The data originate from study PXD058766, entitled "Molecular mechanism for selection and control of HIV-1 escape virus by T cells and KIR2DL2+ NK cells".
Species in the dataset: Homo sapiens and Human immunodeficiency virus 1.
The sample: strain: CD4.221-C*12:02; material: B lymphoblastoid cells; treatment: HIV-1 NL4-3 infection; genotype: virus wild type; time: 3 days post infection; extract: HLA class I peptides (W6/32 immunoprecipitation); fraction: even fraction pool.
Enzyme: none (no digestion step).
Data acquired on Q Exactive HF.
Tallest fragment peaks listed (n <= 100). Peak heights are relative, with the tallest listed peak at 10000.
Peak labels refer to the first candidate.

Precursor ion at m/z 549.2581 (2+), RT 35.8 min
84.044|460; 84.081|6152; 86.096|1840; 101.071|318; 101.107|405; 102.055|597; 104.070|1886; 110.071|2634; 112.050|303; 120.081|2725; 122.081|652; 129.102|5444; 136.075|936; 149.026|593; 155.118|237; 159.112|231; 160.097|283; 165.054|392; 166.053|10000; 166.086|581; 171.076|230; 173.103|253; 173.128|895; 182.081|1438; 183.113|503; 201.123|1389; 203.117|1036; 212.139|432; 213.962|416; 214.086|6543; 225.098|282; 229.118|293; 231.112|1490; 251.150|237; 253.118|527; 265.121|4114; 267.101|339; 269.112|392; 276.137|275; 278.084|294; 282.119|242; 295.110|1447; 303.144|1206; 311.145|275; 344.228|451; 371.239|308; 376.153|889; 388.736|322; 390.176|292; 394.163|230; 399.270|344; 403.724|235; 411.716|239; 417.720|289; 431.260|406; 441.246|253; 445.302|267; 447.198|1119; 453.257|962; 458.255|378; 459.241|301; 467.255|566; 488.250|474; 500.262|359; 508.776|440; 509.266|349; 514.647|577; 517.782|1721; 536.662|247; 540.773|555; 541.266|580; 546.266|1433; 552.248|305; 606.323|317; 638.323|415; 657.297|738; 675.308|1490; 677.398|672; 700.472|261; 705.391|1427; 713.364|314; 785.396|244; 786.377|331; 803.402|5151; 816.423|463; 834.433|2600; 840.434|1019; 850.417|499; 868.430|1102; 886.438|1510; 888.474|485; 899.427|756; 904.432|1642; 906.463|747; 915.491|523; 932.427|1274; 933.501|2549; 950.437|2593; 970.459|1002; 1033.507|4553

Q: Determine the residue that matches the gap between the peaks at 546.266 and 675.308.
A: The interval measures 129.042 and matches glutamate (E), residue mass 129.043.

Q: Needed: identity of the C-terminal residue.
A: Phenylalanine (F)

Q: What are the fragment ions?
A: 166.086 y1; 303.144 y2; 390.176 y3; 447.198 y4; 546.266 y5; 675.308 y6; 803.402 y7; 950.437 y8; 295.110 b2; 552.248 b4; 932.427 b8; 657.297 y6-H2O; 785.396 y7-H2O; 786.377 y7-NH3; 886.438 y8-CH4SO; 231.112 b2-CH4SO; 488.250 b4-CH4SO; 868.430 b8-CH4SO; 904.432 a8; 282.119 int GSH; 84.044 immonium E-H2O; 84.081 immonium K-NH3; 101.107 immonium K; 102.055 immonium E; 110.071 immonium H; 120.081 immonium F

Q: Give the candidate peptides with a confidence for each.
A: FM(ox)KEVGSHF - confident

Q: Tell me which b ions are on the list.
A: b2, b4 and b8.

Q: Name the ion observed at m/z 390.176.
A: For m/z 390.176, the assignment is y3: the last 3 residues (SHF), charge 1+.

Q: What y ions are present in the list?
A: y1, y2, y3, y4, y5, y6, y7 and y8.

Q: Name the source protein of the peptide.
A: Sterol O-acyltransferase 1 (SOAT1, P35610, Homo sapiens), residues 65 to 73.